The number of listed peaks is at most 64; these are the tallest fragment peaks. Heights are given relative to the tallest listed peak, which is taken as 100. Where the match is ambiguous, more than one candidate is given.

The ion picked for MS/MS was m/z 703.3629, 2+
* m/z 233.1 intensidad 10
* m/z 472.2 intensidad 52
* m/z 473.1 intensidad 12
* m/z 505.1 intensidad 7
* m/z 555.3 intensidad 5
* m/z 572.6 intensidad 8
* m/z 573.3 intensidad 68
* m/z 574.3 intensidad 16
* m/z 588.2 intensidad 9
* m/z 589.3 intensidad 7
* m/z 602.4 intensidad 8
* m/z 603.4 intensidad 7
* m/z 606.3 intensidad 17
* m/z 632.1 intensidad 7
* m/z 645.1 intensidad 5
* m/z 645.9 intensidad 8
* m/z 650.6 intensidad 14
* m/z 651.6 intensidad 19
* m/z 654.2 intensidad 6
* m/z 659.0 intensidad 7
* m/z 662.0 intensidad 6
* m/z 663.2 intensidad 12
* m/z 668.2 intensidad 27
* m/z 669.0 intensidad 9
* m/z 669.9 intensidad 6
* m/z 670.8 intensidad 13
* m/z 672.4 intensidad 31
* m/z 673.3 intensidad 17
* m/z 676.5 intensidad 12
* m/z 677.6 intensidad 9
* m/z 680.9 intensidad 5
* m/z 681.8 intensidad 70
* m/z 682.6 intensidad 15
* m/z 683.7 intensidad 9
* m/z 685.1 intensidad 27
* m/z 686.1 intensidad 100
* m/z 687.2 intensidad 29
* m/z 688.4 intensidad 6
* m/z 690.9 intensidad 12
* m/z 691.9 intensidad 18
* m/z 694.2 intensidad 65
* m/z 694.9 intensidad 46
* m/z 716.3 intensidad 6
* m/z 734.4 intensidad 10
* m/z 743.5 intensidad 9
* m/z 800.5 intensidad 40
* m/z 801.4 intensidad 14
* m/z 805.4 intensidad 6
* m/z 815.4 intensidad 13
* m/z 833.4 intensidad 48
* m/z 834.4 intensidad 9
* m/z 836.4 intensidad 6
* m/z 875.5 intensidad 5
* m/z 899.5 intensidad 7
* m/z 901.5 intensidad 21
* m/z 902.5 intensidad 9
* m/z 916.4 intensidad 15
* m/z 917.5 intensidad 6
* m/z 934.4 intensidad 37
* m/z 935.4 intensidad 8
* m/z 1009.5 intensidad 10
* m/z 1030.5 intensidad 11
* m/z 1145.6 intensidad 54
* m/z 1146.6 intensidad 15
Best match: FIDETGAVTPLDK
Estimated confidence: almost certain
Competing matches: none
Molecular formula: C63H100N14O22 | Theoretical neutral mass: 1404.7137 Da | Share of listed intensity explained: 55% | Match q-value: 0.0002 | Residues the ladder does not order: F1-I2, P10-K13
Annotation: y5 = 573.3 | parent-H2O²⁺ = 694.2 | y11 = 1145.6 | y4 = 472.2 | b8 = 833.4 | y8 = 800.5 | b9 = 934.4 | y6 = 672.4 | y9 = 901.5 | y6 13C = 673.3 | b5 = 606.3 | y5 13C = 574.3 | y11 13C = 1146.6 | b9-H2O = 916.4 | y8 13C = 801.4 | b8-H2O = 815.4 | b6 = 663.2 | y4 13C = 473.1 | y10 = 1030.5 | a2 = 233.1 | b7 = 734.4 | y7 = 743.5 | b8 13C = 834.4 | b5-H2O = 588.2 | y9 13C = 902.5 | b9 13C = 935.4 | b4 = 505.1 | a8 = 805.4 | b7-H2O = 716.3 | b9-H2O 13C = 917.5 | y5-H2O = 555.3

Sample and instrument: The digestion used trypsin. Method used for fragmentation: CID. Fragment masses are of low resolution, good to about 0.5 m/z.